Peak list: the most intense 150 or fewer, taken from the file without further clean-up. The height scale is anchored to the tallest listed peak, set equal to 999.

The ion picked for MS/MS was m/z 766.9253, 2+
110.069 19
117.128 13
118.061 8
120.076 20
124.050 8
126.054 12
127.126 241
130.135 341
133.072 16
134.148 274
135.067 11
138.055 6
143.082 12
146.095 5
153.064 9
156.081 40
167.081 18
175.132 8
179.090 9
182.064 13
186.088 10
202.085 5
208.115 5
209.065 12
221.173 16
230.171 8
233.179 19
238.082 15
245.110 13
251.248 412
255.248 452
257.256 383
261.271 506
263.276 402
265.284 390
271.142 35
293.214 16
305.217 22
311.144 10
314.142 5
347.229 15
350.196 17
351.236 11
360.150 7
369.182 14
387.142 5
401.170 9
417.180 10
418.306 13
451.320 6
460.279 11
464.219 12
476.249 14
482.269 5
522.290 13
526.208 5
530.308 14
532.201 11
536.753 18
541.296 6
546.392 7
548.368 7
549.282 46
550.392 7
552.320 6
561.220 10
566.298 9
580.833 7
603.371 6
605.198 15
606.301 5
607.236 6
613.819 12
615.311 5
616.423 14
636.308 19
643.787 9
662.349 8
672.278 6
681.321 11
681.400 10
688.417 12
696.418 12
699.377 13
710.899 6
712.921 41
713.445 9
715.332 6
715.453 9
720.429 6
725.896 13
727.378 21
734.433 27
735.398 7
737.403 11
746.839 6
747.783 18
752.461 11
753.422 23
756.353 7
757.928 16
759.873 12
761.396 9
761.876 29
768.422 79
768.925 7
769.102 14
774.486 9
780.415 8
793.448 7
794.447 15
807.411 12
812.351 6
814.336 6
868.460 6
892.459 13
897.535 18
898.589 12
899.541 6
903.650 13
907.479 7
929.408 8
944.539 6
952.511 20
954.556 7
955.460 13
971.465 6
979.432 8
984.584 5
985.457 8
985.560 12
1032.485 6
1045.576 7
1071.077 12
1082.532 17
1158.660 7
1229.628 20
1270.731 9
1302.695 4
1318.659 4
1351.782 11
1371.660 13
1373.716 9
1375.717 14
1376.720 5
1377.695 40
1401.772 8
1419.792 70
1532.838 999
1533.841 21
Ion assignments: none made
Sequences that fit: not identified

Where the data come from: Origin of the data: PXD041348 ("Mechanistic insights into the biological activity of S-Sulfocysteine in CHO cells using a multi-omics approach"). The sample comes from Cricetulus griseus. The digest was prepared with trypsin. The measurements were made on timsTOF Pro.